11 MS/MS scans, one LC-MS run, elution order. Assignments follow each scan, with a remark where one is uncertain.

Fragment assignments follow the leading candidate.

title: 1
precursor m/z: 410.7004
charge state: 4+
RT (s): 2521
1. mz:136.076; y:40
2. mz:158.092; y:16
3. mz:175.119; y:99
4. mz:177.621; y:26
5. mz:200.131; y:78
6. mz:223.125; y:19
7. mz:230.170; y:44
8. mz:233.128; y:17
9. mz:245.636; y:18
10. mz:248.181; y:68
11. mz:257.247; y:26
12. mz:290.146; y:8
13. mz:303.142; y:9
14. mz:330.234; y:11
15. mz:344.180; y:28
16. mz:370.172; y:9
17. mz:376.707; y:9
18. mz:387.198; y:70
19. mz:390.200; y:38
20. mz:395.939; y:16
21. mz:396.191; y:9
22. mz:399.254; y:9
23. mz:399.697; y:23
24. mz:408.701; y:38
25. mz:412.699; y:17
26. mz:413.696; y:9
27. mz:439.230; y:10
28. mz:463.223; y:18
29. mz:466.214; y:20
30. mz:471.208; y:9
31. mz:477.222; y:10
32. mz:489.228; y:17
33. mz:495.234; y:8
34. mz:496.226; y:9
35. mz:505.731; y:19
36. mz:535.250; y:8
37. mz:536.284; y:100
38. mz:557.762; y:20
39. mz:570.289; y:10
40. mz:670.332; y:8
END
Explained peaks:
136.076 imm(Y)
158.092 y1-17
175.119 y1
230.170 tag ion
290.146 y2
344.180 y6(2+)
370.172 y3-17
387.198 y3
390.200 b1
399.697 y7-18(2+)
408.701 y7(2+)
412.699 b4(2+)
466.214 y8(2+)
477.222 b5(2+)
489.228 b10(3+)
505.731 b6(2+)
535.250 b2-18
670.332 y6-17
Shortlist:
1. (+229.16)-C(+57.02)YRDEGSRPDR, 0.99
Modifications: a TMT 6/10/11-plex tag on the N-terminus and carbamidomethylation on C1; Source protein: Aspartate--tRNA ligase, mitochondrial (DARS2, Q6PI48)

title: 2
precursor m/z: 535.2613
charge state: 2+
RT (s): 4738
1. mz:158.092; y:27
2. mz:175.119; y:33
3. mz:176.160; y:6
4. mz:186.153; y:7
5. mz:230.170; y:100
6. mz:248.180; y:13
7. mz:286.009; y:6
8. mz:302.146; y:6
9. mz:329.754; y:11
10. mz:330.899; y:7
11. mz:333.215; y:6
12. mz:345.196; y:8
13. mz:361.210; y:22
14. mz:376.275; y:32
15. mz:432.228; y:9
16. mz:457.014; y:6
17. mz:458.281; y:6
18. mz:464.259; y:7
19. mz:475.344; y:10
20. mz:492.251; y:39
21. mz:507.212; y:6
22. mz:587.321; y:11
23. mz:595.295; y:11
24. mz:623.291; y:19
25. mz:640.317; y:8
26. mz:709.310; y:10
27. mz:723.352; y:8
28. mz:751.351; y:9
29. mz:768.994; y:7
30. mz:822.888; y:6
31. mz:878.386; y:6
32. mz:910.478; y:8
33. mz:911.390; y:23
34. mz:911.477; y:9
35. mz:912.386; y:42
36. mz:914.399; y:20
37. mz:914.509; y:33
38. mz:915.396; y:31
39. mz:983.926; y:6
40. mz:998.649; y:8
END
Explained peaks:
158.092 y1-17
175.119 y1
230.170 tag ion
302.146 y3-17
333.215 a1
361.210 b1
464.259 a2
492.251 b2
595.295 a3
623.291 b3
709.310 y6
723.352 a4
751.351 b4
Shortlist:
1. (+229.16)-MMMQSGR, 0.60

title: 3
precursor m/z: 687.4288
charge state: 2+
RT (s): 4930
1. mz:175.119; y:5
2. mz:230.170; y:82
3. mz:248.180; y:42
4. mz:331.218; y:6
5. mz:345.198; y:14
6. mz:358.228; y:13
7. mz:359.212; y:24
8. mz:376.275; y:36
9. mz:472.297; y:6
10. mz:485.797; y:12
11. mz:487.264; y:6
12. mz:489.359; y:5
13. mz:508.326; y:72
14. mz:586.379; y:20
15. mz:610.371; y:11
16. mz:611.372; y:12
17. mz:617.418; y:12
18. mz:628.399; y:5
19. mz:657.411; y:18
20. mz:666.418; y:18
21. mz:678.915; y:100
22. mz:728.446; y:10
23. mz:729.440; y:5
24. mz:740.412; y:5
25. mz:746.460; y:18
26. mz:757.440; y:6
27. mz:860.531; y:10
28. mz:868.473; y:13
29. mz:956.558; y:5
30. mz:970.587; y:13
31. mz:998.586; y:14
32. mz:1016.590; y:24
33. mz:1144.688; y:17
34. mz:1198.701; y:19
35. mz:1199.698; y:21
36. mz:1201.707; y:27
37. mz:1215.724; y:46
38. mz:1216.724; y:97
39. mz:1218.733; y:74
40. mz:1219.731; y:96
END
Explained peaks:
230.170 tag ion
331.218 a1
359.212 b1
376.275 y1
472.297 b2
489.359 y2
508.326 y6(2+)
611.372 b3-17
617.418 y3
628.399 b3
678.915 parent-17(2+)
728.446 y4-18
729.440 y4-17
740.412 b4-17
746.460 y4
757.440 b4
868.473 b5-17
970.587 a6
998.586 b6
Shortlist:
1. (+229.16)-ELREQLK(+229.16), 0.90
Modifications: a TMT 6/10/11-plex tag on the N-terminus and a TMT 6/10/11-plex tag on K7

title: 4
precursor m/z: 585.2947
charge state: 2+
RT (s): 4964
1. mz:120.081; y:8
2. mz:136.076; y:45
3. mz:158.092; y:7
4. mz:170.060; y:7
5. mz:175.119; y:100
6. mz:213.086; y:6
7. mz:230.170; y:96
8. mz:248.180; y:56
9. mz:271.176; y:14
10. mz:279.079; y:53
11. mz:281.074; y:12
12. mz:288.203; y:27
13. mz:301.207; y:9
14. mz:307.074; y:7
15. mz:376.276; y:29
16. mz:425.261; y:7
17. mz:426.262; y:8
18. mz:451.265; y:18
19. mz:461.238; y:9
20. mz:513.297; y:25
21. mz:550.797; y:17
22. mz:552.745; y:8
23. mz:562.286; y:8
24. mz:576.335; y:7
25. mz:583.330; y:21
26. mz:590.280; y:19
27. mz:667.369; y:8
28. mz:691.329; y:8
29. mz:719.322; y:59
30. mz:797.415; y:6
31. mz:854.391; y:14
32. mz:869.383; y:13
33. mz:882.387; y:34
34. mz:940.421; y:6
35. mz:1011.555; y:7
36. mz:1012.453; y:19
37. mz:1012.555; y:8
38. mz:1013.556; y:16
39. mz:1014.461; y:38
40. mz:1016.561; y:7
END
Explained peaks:
136.076 imm(Y)
158.092 y1-17
175.119 y1
230.170 tag ion
271.176 y2-17
288.203 y2
301.207 b1
451.265 y3
461.238 b2
562.286 a3
590.280 b3
691.329 a4
719.322 b4
854.391 a5
869.383 y6
882.387 b5
Shortlist:
1. (+229.16)-AC(+57.02)EEYLR, 0.99
Modifications: a TMT 6/10/11-plex tag on the N-terminus and carbamidomethylation on C2; Source protein: Maestro heat-like repeat-containing protein family member 1 (MROH1, Q8NDA8)

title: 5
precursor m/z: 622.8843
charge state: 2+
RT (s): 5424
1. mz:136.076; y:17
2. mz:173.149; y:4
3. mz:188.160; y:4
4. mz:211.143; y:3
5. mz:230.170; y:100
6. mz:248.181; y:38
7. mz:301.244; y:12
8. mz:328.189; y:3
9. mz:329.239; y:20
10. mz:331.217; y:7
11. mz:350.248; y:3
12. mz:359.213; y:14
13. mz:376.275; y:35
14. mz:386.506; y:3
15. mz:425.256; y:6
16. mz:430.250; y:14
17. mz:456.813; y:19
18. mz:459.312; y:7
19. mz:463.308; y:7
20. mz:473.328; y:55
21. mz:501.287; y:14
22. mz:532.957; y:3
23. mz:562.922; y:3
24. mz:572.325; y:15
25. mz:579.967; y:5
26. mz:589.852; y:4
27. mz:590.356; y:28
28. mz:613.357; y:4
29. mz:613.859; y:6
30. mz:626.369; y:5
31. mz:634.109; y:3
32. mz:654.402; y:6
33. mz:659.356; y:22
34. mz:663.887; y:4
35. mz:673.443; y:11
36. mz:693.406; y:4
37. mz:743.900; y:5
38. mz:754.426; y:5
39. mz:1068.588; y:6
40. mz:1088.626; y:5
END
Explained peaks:
230.170 tag ion
331.217 a1
359.213 b1
376.275 y1
430.250 b2
473.328 y2
501.287 b3
572.325 b4
659.356 b5
673.443 y4
754.426 b6-18
Shortlist:
1. (+229.16)-EAAASLPK(+229.16), 0.99
Modifications: a TMT 6/10/11-plex tag on the N-terminus and a TMT 6/10/11-plex tag on K8; Source protein: Fibronectin type III domain-containing protein 1 (FNDC1, Q4ZHG4)

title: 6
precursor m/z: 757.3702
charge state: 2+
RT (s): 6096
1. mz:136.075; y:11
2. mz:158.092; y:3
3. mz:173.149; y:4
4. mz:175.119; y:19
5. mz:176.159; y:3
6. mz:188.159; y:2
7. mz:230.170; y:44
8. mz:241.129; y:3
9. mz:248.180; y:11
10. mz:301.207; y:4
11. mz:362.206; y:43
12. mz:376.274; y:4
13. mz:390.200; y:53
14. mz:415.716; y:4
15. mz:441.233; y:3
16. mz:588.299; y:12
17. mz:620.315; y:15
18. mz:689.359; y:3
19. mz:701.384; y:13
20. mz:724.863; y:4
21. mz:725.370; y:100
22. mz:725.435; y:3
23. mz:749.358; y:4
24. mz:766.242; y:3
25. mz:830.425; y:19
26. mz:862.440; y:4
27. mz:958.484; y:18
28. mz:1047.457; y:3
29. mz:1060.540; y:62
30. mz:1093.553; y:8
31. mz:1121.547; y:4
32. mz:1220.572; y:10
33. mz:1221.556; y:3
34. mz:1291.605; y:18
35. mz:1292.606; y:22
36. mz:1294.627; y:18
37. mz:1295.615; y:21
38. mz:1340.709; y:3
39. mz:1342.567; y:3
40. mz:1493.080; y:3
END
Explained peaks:
136.075 imm(Y)
158.092 y1-17
175.119 y1
230.170 tag ion
362.206 a1
390.200 b1
441.233 internal PTLE
588.299 b3
620.315 y5-64
701.384 b4
725.370 parent-64(2+)
749.358 y6-64
830.425 b5
862.440 y7-64
958.484 b6
1060.540 y9-64
1093.553 a7
1121.547 b7
Shortlist:
1. (+229.16)-C(+57.02)PTLEQYAM(+15.99)R, 0.99
Modifications: a TMT 6/10/11-plex tag on the N-terminus, carbamidomethylation on C1 and oxidation on M9; Source protein: T-complex protein 1 subunit epsilon (CCT5, P48643)

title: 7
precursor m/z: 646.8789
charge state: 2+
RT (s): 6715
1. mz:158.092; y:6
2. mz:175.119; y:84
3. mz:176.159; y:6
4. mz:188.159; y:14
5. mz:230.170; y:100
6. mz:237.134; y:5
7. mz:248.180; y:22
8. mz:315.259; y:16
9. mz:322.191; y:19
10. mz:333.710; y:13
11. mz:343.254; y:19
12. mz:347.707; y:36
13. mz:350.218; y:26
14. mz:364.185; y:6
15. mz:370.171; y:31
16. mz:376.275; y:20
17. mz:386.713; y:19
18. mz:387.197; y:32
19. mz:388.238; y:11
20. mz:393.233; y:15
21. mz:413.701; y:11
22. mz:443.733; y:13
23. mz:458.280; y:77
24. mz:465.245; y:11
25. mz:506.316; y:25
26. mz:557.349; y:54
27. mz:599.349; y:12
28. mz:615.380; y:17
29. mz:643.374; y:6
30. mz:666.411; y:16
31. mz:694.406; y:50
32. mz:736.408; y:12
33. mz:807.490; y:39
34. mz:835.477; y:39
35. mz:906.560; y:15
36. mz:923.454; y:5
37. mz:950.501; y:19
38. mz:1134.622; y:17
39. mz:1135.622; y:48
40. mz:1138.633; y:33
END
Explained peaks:
158.092 y1-17
175.119 y1
230.170 tag ion
237.134 internal VH
315.259 a1
343.254 b1
347.707 b4(2+)
350.218 internal VHL
370.171 y3-17
387.197 y3
458.280 b2
465.245 internal DVHL
557.349 b3
599.349 y5
666.411 a4
694.406 b4
736.408 y6
807.490 b5
835.477 y7
906.560 b6
950.501 y8
Shortlist:
1. (+229.16)-IDVHLVPDR, 0.99
Modifications: a TMT 6/10/11-plex tag on the N-terminus; Source protein: Complement factor H (CFH, P08603)

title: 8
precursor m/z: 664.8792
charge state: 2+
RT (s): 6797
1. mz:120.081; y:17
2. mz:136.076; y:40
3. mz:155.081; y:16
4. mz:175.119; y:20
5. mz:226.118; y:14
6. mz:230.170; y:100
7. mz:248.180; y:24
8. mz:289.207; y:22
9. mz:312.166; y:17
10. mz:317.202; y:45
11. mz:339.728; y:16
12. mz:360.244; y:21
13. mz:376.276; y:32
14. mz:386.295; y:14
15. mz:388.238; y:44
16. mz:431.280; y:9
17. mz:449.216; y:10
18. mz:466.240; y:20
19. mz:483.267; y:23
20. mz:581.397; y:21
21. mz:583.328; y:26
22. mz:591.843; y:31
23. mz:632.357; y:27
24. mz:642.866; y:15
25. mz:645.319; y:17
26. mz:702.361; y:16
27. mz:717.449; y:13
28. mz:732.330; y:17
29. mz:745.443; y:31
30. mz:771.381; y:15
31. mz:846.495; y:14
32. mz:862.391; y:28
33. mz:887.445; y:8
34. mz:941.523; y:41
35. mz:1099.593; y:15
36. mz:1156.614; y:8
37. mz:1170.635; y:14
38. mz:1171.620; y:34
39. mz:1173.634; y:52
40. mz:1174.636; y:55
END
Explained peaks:
120.081 imm(F)
175.119 y1
230.170 tag ion
289.207 a1
312.166 y3-17
317.202 b1
360.244 a2
388.238 b2
466.240 y5-17
483.267 y5
632.357 b4
717.449 a5
745.443 b5
846.495 b6
941.523 y9
Shortlist:
1. (+229.16)-SAPFLTPGPGR, 0.99
Modifications: a TMT 6/10/11-plex tag on the N-terminus; Source protein: Ciliary microtubule associated protein 1B (CIMAP1B, A8MYP8)

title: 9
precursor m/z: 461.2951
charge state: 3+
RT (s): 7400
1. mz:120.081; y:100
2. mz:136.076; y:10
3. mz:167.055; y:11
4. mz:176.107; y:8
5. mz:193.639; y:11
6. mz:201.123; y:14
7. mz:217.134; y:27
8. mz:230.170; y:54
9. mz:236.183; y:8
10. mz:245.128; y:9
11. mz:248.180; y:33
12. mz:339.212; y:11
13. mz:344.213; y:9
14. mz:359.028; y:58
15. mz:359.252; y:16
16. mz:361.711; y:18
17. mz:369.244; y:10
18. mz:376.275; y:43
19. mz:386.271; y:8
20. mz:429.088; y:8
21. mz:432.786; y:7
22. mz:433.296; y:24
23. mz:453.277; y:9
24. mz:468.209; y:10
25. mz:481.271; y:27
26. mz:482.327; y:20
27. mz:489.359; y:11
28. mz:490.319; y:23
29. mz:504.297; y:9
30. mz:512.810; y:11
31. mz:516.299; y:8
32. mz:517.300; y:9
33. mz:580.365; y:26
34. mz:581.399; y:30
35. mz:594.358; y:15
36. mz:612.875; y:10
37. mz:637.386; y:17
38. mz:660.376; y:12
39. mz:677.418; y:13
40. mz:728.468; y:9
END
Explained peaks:
120.081 imm(F)
193.639 b1(2+)
230.170 tag ion
359.252 y1-17
376.275 y1
386.271 b1
482.327 b2-17
490.319 y2
581.399 b3-17
637.386 y3
728.468 b4-17
Shortlist:
1. (+229.16)-RLVFFNK(+229.16), 0.98
Modifications: a TMT 6/10/11-plex tag on the N-terminus and a TMT 6/10/11-plex tag on K7; Source protein: Zinc finger protein 687 (ZNF687, Q8N1G0)

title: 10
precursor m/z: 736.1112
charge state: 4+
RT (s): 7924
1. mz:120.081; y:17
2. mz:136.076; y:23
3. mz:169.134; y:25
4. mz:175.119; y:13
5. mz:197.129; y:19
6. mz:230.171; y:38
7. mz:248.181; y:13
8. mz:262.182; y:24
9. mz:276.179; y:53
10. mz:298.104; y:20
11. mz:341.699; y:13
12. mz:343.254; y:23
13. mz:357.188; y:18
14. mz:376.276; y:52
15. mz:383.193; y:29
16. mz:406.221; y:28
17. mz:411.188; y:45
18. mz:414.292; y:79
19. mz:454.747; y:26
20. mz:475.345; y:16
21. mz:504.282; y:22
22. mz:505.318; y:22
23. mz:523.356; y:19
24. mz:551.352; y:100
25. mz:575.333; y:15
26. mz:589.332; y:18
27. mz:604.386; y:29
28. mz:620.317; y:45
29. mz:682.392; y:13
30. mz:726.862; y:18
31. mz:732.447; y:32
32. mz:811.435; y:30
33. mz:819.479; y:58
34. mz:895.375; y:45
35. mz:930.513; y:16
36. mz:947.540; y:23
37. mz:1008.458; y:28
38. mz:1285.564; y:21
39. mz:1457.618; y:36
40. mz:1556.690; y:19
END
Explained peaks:
136.076 imm(Y)
169.134 internal PV-28
175.119 y1
197.129 internal PV
230.171 tag ion
276.179 b3(2+)
341.699 b4(2+)
343.254 b1
406.221 b5(2+)
414.292 b2
454.747 b6(2+)
504.282 b7(2+)
523.356 a3
551.352 b3
575.333 internal PVVAAH
589.332 b9(2+)
620.317 y5
682.392 b4
811.435 b5
895.375 y7
1008.458 y8
1285.564 y10
1457.618 y12
1556.690 y13
Shortlist:
1. (+229.16)-LAHMEPVVAAHVGDNYLC(+57.02)DYQGPR, 0.99
Modifications: a TMT 6/10/11-plex tag on the N-terminus and carbamidomethylation on C18; Source protein: Haloacid dehalogenase-like hydrolase domain-containing protein 3 (HDHD3, Q9BSH5)

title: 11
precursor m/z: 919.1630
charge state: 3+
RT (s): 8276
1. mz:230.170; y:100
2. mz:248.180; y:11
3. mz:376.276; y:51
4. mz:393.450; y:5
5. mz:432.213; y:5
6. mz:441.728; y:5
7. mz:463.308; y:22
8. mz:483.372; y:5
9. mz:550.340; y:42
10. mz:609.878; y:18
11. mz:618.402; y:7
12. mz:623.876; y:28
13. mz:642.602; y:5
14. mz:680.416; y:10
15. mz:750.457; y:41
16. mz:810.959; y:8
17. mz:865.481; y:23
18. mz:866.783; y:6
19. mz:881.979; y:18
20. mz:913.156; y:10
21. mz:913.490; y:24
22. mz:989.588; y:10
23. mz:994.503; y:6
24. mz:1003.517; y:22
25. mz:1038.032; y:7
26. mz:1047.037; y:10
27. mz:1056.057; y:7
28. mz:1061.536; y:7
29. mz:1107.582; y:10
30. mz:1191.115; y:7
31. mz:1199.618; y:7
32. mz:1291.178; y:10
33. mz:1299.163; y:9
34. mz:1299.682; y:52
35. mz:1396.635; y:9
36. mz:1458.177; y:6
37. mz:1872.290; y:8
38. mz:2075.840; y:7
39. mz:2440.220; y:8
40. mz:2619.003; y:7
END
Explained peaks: -
Shortlist: none found

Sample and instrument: The sample is from Homo sapiens. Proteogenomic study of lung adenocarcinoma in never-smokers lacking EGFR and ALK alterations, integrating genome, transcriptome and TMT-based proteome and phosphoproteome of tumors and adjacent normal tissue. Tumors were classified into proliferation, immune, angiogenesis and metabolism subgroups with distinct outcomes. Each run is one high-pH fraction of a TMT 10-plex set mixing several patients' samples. Sample conditions: material: lung tissue; clinical group: never-smoker lung adenocarcinoma without EGFR or ALK alteration; extract: tryptic peptides, high-pH reversed-phase fraction, global proteome; fraction: 12. The protease here was trypsin. Fragment spectra were generated by HCD and measured on Q Exactive.